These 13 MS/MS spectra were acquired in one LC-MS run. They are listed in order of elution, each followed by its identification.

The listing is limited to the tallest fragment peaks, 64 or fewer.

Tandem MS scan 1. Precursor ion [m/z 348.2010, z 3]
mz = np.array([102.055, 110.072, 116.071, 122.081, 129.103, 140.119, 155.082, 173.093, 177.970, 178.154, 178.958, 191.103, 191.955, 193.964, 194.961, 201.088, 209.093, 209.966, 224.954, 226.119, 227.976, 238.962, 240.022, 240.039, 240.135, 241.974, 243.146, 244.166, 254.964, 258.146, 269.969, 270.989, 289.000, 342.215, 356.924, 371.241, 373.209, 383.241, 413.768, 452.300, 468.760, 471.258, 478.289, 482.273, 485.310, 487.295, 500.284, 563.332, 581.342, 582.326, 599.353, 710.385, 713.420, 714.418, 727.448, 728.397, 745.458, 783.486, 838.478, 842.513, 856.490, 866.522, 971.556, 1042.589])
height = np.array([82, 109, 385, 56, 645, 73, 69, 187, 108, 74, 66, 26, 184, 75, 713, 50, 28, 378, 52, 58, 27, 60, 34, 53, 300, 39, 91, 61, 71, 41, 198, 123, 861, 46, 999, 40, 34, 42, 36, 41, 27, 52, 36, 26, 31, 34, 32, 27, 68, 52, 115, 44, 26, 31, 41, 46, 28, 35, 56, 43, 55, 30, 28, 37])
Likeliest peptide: AEKNKVEKP [90%]; alternatively KEIANATAKP [5%]
Fragment ions (first sequence): y1 = 116.071 | a2 = 173.093 | imm E = 102.055 | y2 = 244.166 | b2 = 201.088 | y7 = 842.513 | precursor = 1042.589 | y3 = 373.209 | y6 = 714.418 | y8 = 971.556

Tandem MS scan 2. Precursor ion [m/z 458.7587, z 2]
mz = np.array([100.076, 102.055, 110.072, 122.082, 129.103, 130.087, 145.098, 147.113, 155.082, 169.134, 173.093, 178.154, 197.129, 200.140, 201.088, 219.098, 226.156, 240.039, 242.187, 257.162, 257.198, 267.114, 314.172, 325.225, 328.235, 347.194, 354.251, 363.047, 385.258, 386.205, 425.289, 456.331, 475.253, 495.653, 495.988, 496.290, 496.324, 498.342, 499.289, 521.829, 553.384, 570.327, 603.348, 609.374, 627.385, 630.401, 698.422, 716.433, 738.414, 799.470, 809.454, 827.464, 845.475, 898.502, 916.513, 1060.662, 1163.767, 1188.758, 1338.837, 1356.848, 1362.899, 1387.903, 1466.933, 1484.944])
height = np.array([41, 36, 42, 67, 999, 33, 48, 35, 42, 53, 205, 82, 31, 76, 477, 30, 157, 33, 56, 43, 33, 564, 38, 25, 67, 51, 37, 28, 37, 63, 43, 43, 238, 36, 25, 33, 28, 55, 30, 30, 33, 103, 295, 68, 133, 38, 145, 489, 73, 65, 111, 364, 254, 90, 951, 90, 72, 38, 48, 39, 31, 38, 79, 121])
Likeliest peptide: AELKGAKEA [99%]
Fragment ions: precursor = 916.513 | y7 = 716.433 | b2 = 201.088 | b8 = 827.464 | y6 = 603.348 | y8 = 845.475 | y5 = 475.253 | a2 = 173.093 | b7 = 698.422 | b8-H2O = 809.454 | b6 = 570.327 | a8 = 799.470 | internal-GAKE = 386.205 | y3 = 347.194 | internal-KGA = 257.162 | b3 = 314.172 | internal-KGAK = 385.258 | imm E = 102.055 | y2 = 219.098 | b5 = 499.289

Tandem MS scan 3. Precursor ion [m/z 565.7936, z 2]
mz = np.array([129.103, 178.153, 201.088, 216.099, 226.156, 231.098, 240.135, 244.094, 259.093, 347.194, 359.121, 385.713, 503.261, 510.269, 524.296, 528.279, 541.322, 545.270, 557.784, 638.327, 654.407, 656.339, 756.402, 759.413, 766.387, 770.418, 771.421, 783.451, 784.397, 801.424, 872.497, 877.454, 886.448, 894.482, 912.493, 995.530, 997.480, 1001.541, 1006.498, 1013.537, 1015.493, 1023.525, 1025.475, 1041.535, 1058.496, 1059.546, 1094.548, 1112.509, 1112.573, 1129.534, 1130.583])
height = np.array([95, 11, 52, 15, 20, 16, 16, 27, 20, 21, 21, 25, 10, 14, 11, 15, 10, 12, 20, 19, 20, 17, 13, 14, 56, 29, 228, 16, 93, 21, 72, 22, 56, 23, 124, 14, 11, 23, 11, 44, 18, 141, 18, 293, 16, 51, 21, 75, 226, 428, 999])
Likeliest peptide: EELRQQKEA [99%]
Fragment ions: precursor = 1130.583 | b8 = 1041.535 | b8-H2O = 1023.525 | b7 = 912.493 | b6 = 784.397 | y7 = 872.497 | b6-H2O = 766.387 | y2-H2O = 201.088 | a8 = 1013.537 | y8 = 1001.541 | b7-H2O = 894.482 | y3 = 347.194 | b2 = 259.093 | b5-H2O = 638.327 | b5 = 656.339 | a2 = 231.098 | b4 = 528.279 | y6 = 759.413 | b4-H2O = 510.269 | a6 = 756.402 | internal-RQQK = 541.322

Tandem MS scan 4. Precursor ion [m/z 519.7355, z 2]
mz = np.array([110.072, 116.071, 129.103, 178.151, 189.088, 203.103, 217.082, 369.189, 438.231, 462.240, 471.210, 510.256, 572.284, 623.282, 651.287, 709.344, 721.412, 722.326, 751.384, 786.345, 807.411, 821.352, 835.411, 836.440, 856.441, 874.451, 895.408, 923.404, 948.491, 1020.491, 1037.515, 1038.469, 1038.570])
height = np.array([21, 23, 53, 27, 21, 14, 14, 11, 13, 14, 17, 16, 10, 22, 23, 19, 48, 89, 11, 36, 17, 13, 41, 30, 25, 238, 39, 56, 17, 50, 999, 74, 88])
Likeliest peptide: AEEHGVYHP [90%]
Fragment ions: precursor = 1038.469 | b8 = 923.404 | a8 = 895.408 | b7 = 786.345 | y1 = 116.071 | b6 = 623.282 | imm H = 110.072 | y6 = 709.344 | y5 = 572.284

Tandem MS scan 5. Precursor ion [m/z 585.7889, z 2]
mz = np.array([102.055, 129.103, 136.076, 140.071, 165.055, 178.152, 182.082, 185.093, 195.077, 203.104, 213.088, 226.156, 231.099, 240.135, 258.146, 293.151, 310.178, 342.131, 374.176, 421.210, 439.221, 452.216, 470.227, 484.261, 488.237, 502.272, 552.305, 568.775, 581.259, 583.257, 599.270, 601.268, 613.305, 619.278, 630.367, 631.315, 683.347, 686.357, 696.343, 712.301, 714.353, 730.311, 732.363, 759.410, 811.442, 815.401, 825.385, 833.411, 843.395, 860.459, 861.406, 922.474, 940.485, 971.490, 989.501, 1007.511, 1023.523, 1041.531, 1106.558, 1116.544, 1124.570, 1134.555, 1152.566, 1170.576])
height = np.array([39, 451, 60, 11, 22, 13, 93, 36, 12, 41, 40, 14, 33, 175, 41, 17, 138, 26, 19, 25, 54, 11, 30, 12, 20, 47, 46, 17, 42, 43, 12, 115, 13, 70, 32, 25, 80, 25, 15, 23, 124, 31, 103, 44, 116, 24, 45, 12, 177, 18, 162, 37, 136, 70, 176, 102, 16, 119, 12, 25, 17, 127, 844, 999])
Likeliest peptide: ETEKMIEKY [99%]
Fragment ions: precursor = 1170.576 | b7-H2O = 843.395 | b8 = 989.501 | b7 = 861.406 | y2 = 310.178 | y7 = 940.485 | b6-H2O = 714.353 | y8 = 1041.531 | y6 = 811.442 | b5-H2O = 601.268 | b6 = 732.363 | y1 = 182.082 | y5 = 683.347 | b8-H2O = 971.490 | b5 = 619.278 | imm Y = 136.076 | y3 = 439.221 | internal-EKMI = 502.272 | y4 = 552.305 | a2 = 203.104 | b2-H2O = 213.088 | a1 = 102.055 | y7-H2O = 922.474 | b2 = 231.099 | b4-H2O = 470.227 | b3-H2O = 342.131 | y3-H2O = 421.210 | b4 = 488.237 | internal-MIE = 374.176 | y2-NH3 = 293.151 | y8-H2O = 1023.523 | a7 = 833.411

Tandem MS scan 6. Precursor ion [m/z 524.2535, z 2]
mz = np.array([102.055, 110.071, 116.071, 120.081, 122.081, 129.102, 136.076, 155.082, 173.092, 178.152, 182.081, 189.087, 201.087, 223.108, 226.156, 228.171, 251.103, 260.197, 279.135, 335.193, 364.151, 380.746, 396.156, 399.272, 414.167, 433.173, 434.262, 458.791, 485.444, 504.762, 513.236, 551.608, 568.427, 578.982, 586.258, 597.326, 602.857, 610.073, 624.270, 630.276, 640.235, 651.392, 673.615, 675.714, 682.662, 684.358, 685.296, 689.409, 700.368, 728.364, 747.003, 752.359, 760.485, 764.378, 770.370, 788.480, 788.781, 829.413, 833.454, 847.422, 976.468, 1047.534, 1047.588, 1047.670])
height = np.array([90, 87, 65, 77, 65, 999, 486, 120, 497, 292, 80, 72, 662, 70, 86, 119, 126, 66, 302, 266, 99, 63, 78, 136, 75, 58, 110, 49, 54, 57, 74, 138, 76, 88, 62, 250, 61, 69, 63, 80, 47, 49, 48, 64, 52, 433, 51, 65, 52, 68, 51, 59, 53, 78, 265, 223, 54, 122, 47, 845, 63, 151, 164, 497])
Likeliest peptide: AEYSYVKST [99%]
Fragment ions: y7 = 847.422 | b2 = 201.087 | a2 = 173.092 | imm Y = 136.076 | y6 = 684.358 | y3 = 335.193 | y5 = 597.326 | internal-YS = 251.103 | y7-H2O = 829.413 | internal-VK = 228.171 | y4 = 434.262 | b3 = 364.151 | y1-H2O = 102.055 | internal-YSY-H2O = 396.156 | internal-YSY = 414.167 | internal-YSYV = 513.236 | y2-H2O = 189.087 | internal-YS-CO = 223.108 | y8 = 976.468 | b4-H2O = 433.173

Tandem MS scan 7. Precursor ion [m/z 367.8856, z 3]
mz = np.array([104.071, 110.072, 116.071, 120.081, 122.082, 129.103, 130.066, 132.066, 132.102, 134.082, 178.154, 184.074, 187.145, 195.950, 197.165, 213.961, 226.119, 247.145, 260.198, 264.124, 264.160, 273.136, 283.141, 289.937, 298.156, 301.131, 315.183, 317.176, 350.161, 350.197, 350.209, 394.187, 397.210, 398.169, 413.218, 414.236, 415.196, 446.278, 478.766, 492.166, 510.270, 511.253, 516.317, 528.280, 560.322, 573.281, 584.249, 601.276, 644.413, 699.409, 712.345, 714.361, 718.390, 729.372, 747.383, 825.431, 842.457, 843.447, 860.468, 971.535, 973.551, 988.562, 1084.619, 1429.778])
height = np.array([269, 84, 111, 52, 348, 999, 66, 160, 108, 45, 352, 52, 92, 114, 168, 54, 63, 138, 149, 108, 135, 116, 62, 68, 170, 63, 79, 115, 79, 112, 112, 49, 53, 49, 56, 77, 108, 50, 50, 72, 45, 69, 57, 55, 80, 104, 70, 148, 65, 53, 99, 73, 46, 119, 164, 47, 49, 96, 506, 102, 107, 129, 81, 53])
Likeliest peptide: KIGDKNWKI [99%]
Fragment ions: y7 = 860.468 | y2 = 260.198 | y1 = 132.102 | y8 = 973.551 | y7-NH3 = 843.447 | y4 = 560.322 | b4 = 414.236 | b7-NH3^2+ = 413.218 | b4-NH3 = 397.210 | y3 = 446.278 | y8-NH3^2+ = 478.766 | b7 = 842.457 | b7-NH3 = 825.431

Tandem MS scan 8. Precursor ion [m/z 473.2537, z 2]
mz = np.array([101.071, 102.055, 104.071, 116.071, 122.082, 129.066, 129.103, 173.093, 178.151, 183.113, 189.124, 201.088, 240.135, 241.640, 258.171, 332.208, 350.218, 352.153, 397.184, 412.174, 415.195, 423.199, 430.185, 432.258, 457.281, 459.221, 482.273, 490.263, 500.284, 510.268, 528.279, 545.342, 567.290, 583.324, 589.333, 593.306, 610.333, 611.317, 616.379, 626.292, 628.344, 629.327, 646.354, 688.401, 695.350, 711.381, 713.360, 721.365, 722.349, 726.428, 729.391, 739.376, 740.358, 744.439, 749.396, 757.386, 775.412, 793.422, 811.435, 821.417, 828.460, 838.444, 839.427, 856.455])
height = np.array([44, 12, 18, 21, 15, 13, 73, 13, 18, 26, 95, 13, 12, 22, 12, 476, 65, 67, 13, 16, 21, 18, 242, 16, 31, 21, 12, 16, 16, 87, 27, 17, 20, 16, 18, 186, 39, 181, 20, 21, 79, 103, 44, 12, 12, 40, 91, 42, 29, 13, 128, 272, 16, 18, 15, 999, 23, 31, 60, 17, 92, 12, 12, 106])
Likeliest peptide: EERITQVA [99%]
Fragment ions: b6 = 757.386 | b6-H2O = 739.376 | b5-H2O = 611.317 | a6 = 729.391 | b7 = 856.455 | b5 = 629.327 | y2 = 189.124 | a7 = 828.460 | b4-H2O = 510.268 | imm Q = 101.071 | b4 = 528.279 | b3 = 415.195 | a4 = 500.284 | b6-NH3 = 740.358 | b3-H2O = 397.184 | b7-H2O = 838.444 | a1 = 102.055 | b7-NH3 = 839.427

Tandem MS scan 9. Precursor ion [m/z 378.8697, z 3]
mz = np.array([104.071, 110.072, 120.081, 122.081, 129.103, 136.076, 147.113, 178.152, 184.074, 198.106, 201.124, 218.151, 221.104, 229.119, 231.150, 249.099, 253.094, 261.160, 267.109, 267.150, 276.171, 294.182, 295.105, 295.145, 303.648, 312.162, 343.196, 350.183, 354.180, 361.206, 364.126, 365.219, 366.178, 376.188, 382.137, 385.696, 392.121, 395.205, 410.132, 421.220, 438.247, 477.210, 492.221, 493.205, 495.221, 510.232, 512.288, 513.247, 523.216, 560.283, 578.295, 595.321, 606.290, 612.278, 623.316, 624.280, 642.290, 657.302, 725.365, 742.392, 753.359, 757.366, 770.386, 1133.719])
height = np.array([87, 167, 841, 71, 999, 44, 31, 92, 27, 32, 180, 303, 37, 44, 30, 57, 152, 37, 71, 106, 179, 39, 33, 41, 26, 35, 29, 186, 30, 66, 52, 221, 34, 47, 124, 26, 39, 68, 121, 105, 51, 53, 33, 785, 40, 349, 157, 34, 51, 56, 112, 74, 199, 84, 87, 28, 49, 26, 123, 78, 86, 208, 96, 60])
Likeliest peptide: KEHDLFFKA [99%]
Fragment ions: imm F = 120.081 | b4-NH3 = 493.205 | b4 = 510.232 | y2 = 218.151 | y3 = 365.219 | b5-NH3 = 606.290 | y2-NH3 = 201.124 | internal-FK = 276.171 | imm H = 110.072 | y4 = 512.288 | internal-HD = 253.094 | internal-EHD = 382.137 | internal-FF-CO = 267.150 | b6 = 770.386 | b5 = 623.316 | b6-NH3 = 753.359 | a6 = 742.392 | a5 = 595.321 | internal-EH = 267.109 | b3 = 395.205 | internal-EH-H2O = 249.099 | internal-EHD-H2O = 364.126 | internal-DLF = 376.188 | internal-DL = 229.119 | internal-FF = 295.145 | internal-EHDL = 495.221 | internal-LF = 261.160 | b5^2+ = 312.162 | internal-HDLF = 513.247 | internal-HDL = 366.178 | b4-H2O = 492.221 | b3^2+ = 198.106 | b6^2+ = 385.696 | b5-NH3^2+ = 303.648

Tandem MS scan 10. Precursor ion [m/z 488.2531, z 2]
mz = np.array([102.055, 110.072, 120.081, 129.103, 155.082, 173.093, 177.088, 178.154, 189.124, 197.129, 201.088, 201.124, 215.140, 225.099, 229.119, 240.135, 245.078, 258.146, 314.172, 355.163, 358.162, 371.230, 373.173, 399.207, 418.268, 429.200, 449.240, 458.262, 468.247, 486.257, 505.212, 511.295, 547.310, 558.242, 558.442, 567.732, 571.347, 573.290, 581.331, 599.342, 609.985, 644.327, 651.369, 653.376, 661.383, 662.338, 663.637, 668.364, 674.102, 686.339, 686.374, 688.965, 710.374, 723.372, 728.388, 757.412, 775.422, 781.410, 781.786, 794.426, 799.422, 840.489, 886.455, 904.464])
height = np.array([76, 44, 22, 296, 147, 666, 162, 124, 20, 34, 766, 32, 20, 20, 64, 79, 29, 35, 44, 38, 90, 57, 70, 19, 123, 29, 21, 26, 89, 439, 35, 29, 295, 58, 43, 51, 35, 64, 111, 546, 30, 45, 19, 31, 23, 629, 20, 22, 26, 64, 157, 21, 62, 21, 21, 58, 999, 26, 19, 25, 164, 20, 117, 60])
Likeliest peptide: AELDEKISA [99%]
Fragment ions: y7 = 775.422 | b2 = 201.088 | a2 = 173.093 | y6 = 662.338 | internal-LDEK = 486.257 | y5 = 547.310 | b7 = 799.422 | y2 = 177.088 | y4 = 418.268 | b8 = 886.455 | internal-ELD = 358.162 | internal-EK-H2O = 240.135 | imm E = 102.055 | internal-DEK = 373.173 | internal-LD = 229.119 | b6 = 686.339 | y8 = 904.464 | b5 = 558.242 | y7-H2O = 757.412 | internal-EKI = 371.230 | y6-H2O = 644.327 | b3 = 314.172 | internal-DEK-H2O = 355.163 | internal-EK = 258.146 | y4-NH3^2+ = 201.124 | internal-DE = 245.078 | b4 = 429.200 | internal-EKIS = 458.262 | b7-H2O = 781.410

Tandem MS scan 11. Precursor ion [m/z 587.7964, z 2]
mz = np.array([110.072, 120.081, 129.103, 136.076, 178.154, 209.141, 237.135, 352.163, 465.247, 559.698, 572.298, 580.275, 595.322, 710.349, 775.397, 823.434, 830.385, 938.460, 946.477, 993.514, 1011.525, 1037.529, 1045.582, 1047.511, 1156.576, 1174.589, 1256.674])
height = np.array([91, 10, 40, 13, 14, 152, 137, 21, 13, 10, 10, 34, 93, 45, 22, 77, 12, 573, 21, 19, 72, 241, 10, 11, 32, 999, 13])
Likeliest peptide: HVDLDSGLRY [99%]
Fragment ions: precursor = 1174.589 | y8 = 938.460 | y9 = 1037.529 | a2 = 209.141 | b2 = 237.135 | y5 = 595.322 | imm H = 110.072 | y7 = 823.434 | y6 = 710.349 | b5 = 580.275 | b3 = 352.163 | b9 = 993.514 | imm Y = 136.076 | b4 = 465.247

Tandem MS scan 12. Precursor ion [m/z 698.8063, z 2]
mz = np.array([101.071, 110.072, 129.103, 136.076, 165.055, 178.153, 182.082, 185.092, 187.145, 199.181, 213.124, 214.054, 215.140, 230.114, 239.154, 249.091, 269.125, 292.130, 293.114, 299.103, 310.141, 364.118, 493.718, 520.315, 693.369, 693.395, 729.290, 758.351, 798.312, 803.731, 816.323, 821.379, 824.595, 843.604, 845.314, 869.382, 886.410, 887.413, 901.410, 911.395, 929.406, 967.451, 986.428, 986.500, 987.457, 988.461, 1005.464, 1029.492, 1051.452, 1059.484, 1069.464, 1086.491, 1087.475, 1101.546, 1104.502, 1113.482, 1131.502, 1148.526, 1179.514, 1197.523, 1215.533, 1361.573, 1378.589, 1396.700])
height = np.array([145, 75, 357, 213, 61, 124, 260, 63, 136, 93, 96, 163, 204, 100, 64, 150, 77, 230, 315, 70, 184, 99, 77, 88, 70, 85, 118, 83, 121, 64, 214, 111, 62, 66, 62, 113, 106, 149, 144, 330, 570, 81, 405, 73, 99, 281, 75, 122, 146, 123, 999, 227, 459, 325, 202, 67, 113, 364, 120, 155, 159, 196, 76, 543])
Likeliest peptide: TM[+15.9949]DLDHSIGTQY [99%]
Fragment ions: b10-H2O = 1069.464 | b8 = 929.406 | b10 = 1087.475 | b9 = 986.428 | y10 = 1148.526 | b8-H2O = 911.395 | y2-NH3 = 293.114 | y1 = 182.082 | y2-H2O = 292.130 | b7 = 816.323 | imm Y = 136.076 | y2 = 310.141 | b11 = 1215.533 | b11-H2O = 1197.523 | b2 = 249.091 | imm Q = 101.071 | a8 = 901.410 | a10 = 1059.484 | b7-H2O = 798.312 | b6 = 729.290 | y10-NH3 = 1131.502 | internal-TQ = 230.114 | b3 = 364.118 | b9^2+ = 493.718 | imm H = 110.072 | b2-CH4SO = 185.092

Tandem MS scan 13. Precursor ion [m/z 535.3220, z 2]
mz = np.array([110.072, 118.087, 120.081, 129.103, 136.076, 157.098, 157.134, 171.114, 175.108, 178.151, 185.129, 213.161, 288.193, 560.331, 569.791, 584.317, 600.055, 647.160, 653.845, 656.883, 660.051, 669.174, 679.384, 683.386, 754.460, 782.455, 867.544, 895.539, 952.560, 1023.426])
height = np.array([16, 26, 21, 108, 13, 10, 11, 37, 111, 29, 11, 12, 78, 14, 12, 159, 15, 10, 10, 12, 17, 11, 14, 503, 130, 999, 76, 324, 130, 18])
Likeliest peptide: RLAGADVVLGV [99%]
Fragment ions: b8 = 782.455 | b7 = 683.386 | b9 = 895.539 | b6 = 584.317 | a8 = 754.460 | b10 = 952.560 | y2 = 175.108 | y3 = 288.193 | a9 = 867.544 | internal-LG = 171.114 | y1 = 118.087 | internal-VL = 213.161 | internal-LA-CO = 157.134 | internal-LA = 185.129 | y2-H2O = 157.098

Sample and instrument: Origin (species): Homo sapiens. Which protease was used? None; the peptides were measured undigested. Mass spectrometer: Orbitrap Fusion Lumos.